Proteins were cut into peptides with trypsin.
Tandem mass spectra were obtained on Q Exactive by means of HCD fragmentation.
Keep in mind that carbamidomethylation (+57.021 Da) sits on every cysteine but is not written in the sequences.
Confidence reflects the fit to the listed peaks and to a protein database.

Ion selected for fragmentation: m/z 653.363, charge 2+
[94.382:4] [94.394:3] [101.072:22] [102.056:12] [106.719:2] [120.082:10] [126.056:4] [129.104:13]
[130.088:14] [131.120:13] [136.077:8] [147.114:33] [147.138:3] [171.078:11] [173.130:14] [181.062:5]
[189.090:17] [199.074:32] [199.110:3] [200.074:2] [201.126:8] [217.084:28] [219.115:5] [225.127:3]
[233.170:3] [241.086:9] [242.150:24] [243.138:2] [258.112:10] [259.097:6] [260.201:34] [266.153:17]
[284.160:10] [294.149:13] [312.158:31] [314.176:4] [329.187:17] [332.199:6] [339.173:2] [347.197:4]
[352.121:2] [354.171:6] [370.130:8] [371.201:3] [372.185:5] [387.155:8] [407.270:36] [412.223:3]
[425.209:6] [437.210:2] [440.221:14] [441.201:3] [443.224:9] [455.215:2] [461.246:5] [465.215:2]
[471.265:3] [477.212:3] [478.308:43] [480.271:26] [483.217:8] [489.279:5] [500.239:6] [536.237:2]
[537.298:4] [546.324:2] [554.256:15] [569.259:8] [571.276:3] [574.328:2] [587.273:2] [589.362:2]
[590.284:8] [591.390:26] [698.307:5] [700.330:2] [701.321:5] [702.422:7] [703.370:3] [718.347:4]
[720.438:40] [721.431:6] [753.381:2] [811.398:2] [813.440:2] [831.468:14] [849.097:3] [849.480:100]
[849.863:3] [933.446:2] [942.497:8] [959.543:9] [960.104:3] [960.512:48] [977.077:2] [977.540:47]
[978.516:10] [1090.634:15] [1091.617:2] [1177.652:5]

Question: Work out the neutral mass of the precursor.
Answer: Taking the proton mass 1.00728 off the m/z and then multiplying by 2 gives 1304.711 Da.

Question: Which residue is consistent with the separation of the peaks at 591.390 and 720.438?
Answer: The step is 129.048; glutamate (E) has residue mass 129.043 and matches it.

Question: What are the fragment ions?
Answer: 101.072 Imm-Q, 102.056 Imm-E, 120.082 Imm-F, 129.104 y1-H2O, 130.088 y1-NH3, 147.114 y1, 219.115 int. AF, 225.127 int. EI-H2O, 241.086 int. EE-H2O, 243.138 int. EI, 258.112 int. QE, 259.097 int. EE, 260.201 y2, 312.158 b3-NH3, 314.176 int. EIA, 329.187 b3, 332.199 int. IAF, 387.155 int. QEE, 407.270 y3, 440.221 b4-NH3, 461.246 int. EIAF, 478.308 y4, 480.271 y8-H2O 2+, 489.279 y8 2+, 500.239 int. QEEI, 569.259 b5-NH3, 591.390 y5, 698.307 b6-NH3, 702.422 y6-H2O, 720.438 y6, 811.398 b7-NH3, 831.468 y7-H2O, 849.480 y7, 960.512 y8-NH3, 977.540 y8

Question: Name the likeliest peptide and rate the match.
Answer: KEAQEEIAFLK, probability 99%

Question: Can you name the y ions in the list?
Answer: y1, y2, y3, y4, y5, y6, y7 and y8.